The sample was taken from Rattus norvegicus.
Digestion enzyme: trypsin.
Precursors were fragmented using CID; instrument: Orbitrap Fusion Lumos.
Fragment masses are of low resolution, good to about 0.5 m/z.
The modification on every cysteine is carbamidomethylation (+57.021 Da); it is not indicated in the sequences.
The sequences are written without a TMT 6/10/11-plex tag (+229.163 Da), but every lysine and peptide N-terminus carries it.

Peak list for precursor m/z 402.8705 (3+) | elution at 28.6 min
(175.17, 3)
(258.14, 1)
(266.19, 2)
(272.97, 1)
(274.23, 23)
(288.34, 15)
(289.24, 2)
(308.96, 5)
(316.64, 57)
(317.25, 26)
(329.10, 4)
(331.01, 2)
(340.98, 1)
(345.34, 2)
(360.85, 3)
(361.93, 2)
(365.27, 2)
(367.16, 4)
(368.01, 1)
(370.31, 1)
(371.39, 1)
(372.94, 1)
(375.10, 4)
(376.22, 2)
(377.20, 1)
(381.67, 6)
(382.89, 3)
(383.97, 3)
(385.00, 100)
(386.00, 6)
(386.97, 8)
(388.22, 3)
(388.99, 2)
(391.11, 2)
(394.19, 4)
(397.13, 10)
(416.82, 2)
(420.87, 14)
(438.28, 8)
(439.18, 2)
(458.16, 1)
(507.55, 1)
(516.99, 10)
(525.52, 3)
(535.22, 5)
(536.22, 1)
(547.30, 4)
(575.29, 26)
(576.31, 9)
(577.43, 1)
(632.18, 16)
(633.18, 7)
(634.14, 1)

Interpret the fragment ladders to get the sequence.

The precursor ion at m/z 402.8705 carries charge 3+, so its neutral mass is 1205.590 Da.

y-ion series, C-terminus onward, starting at 19.018 (water plus a proton):
y1 175.17: +156.15 = R
y3 375.10: +199.93 = possibly A + E, or L/I + S, or T + V (order not shown)
y4 535.22: +160.12 = C(+57.02)
y5 632.18: +96.96 = P
Beyond the last y ion, up to the whole peptide (MH+): 574.42 = a gap (residues unknown)

b ladder as read from the N-terminus, with a proton (1.007) as the base:
b1 367.16: +366.15 = H with the terminal +229.16
b2 438.28: +71.12 = A
b3 575.29: +137.01 = H

Combined: HAHPC<199.93>R. These steps give only the mass of each gap.

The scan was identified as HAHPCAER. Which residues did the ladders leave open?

199.93 Da is AE, whose residues add up to 200.080.
Calculated mass 1205.593 Da; observed 1205.590 Da.

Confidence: confident, 99%
Fragment matches: 175.17 (y1); 288.34 (b3++); 316.64 (y5++); 367.16 (b1); 368.01 (b1 isotope); 375.10 (y3); 385.00 (y6++); 397.13 (parent-H2O+++); 420.87 (y7++); 438.28 (b2); 439.18 (b2 isotope); 516.99 (b7++); 535.22 (y4); 536.22 (y4 isotope); 547.30 (a3); 575.29 (b3); 576.31 (b3 isotope); 632.18 (y5); 633.18 (y5 isotope)